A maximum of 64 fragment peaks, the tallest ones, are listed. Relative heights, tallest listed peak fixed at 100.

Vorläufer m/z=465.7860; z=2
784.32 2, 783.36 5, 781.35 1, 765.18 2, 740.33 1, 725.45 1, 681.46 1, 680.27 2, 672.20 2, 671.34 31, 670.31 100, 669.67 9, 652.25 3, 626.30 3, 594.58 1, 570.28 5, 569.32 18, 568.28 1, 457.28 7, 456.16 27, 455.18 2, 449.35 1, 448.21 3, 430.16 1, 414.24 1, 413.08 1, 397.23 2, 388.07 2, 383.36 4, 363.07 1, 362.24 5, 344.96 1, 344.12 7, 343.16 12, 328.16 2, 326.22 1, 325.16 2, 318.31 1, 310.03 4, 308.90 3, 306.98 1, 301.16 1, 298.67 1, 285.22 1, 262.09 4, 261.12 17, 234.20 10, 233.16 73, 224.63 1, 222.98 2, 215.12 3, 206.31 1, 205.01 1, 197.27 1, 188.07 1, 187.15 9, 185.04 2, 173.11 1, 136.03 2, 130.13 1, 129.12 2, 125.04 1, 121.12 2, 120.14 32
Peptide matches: {"FITILGTR(+10)": "very high"}
Modified residues: a heavy SILAC label on R8
Calculated mass: 929.5574 Da
Precursor mass error: +0.1 ppm
Intensity explained: 65%
Organism: Sus scrofa
Precursor neutral mass: 929.557 Da
Explained peaks:
ion	m/z
y_3	343.16
y_4	456.16
y_5	569.32
y_6	670.31
y_7	783.36
b_2	261.12
b_3	362.24
y_6-H2O	652.25
a_2	233.16
b_3 M+1	363.07
y_6 M+1	671.34
y_7 M+1	784.32

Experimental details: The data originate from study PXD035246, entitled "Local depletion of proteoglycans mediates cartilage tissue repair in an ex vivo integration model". Taxonomy: Sus scrofa domesticus. The sample: material: articular cartilage explant; medium: SILAC DMEM with 10% dialyzed FBS, heavy arginine and lysine. Enzyme: trypsin. These are HCD spectra acquired on Orbitrap Fusion Lumos. The fragment scans are low resolution (about ±0.5 m/z).